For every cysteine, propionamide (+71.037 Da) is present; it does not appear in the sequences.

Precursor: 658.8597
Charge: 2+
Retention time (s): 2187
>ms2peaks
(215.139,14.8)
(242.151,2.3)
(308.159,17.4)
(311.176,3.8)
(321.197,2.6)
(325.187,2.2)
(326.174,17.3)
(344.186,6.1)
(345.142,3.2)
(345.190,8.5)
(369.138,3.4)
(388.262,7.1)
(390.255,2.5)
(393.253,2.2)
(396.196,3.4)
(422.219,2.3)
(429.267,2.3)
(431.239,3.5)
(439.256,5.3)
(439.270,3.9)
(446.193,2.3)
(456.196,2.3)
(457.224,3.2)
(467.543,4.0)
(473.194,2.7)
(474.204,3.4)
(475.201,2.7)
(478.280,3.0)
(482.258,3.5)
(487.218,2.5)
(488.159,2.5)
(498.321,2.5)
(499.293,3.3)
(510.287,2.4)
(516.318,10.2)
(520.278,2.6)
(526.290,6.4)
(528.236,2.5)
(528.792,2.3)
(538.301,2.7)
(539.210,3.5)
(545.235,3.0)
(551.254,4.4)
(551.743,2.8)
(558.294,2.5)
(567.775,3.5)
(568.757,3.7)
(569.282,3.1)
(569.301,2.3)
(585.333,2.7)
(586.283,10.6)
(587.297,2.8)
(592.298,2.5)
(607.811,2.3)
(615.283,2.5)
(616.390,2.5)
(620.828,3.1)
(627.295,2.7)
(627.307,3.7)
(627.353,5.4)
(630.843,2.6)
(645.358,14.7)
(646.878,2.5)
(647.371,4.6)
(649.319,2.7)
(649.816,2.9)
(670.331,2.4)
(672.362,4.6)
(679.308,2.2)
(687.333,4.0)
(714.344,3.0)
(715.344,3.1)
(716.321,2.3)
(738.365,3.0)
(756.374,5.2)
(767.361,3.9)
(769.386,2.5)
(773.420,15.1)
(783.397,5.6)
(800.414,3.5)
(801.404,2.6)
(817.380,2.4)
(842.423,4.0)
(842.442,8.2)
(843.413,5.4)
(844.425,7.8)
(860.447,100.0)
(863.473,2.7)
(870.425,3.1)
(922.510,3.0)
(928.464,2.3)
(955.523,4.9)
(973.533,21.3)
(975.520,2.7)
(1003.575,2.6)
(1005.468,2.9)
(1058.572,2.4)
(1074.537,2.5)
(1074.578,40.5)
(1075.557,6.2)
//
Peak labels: 388.262 -> y3, 516.318 -> y4, 645.358 -> y5, 773.420 -> y6, 860.447 -> y7, 973.533 -> y8, 1074.578 -> y9, 344.186 -> b3, 672.362 -> b6, 801.404 -> b7, 499.293 -> y4-NH3, 627.353 -> y5-H2O, 756.374 -> y6-NH3, 842.442 -> y7-H2O, 843.413 -> y7-NH3, 422.219 -> y7-NH3^2, 955.523 -> y8-H2O, 528.792 -> y9-H2O^2, 585.333 -> y10-H2O^2, 326.174 -> b3-H2O, 439.256 -> b4-H2O, 526.290 -> b5-H2O, 783.397 -> b7-H2O, 215.139 -> a2, 242.151 -> internal QI, 345.142 -> internal SQE
Best match: EITLSQEQIQK
Assignment confidence: confident
Mods: none | Chemical formula: C56H97N15O21 | Monoisotopic mass: 1315.6983 Da | Matched intensity: 56% | From protein: Reticulon-1 (RTN1, Q16799) | Location: 664-674 | Taxon: Homo sapiens | Measured neutral mass: 1315.705 Da | Termini: one end was not made by the enzyme | Residues the ladder does not order: E1-I2, I9-K11

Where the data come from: Taxonomy: Homo sapiens. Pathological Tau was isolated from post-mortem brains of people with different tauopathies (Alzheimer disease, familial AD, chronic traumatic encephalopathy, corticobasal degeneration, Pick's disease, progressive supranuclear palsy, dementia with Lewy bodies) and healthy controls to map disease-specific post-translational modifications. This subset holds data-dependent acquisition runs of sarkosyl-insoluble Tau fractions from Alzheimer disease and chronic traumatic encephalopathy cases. The sample: material: cerebral cortex; clinical group: Alzheimer disease; extract: sarkosyl-insoluble fraction. Cleavage enzyme: trypsin. The data come from timsTOF Pro.